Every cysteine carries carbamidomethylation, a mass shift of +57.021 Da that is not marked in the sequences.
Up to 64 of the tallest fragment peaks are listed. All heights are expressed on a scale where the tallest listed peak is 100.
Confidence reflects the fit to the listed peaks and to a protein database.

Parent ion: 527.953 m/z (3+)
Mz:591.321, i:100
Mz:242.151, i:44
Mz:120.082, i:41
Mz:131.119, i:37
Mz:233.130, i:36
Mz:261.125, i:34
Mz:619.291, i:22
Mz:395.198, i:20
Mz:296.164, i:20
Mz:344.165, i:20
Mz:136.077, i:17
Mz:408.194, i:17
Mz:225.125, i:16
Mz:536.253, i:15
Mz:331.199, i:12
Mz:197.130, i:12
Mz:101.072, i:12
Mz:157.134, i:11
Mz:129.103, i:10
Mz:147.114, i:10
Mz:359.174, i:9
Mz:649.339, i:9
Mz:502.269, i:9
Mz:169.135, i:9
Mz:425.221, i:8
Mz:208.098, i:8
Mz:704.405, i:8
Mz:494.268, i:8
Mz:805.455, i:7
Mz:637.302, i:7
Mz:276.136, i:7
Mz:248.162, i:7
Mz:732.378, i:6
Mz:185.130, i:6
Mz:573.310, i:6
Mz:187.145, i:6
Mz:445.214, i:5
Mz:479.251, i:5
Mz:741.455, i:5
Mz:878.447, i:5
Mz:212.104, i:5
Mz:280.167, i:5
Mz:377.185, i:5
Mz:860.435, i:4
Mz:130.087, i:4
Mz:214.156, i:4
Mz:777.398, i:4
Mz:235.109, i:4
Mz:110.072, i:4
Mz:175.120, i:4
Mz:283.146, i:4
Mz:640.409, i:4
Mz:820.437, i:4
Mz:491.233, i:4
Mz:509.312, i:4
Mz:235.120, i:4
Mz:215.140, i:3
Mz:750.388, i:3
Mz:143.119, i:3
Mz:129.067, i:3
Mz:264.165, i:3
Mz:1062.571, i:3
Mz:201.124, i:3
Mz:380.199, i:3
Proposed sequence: LQPYFQTLPVM(ox)TK
Chance of being right: 0.99
PTMs: oxidation on M11
Chemical formula: C74H116N16O20S
Theoretical neutral mass: 1580.8273 Da
Intensity explained: 78%
Cleavages seen: 10 of 12
From protein: Bactericidal permeability-increasing protein (BPI, P17213)
Location: 217-229
Observed mass: 1580.837 Da
Order not fixed by the main ion series: L1-Q2, P3-Y4
Annotation:
- 101.072: imm(Q)
- 120.082: imm(F)
- 129.103: y1-18
- 130.087: y1-17
- 136.077: imm(Y)
- 147.114: y1
- 169.135: int(PV-28)
- 187.145: int(TL-28)
- 197.130: int(PV)
- 214.156: a2
- 215.140: int(TL)
- 225.125: b2-17
- 233.130: int(PY-28)
- 242.151: b2
- 248.162: y2
- 261.125: int(PY)
- 264.165: y5-64(2+)
- 276.136: int(FQ)
- 296.164: y5(2+)
- 331.199: y3-64
- 344.165: int(PVM(ox))
- 377.185: y3-18
- 395.198: y3
- 408.194: int(PYF)
- 445.214: int(PVM(ox)T)
- 494.268: y4
- 502.269: b4
- 536.253: int(QPYF)
- 573.310: y5-18
- 591.321: y5
- 637.302: int(PYFQT)
- 640.409: y6-64
- 649.339: b5
- 704.405: y6
- 741.455: y7-64
- 750.388: int(PYFQTL)
- 777.398: b6
- 805.455: y7
- 860.435: b7-18
- 878.447: b7
- 1062.571: y9-18

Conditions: This sample is of Homo sapiens origin. Recorded for this sample: material: saliva; clinical group: healthy; fraction: 5. Ions fragmented via HCD.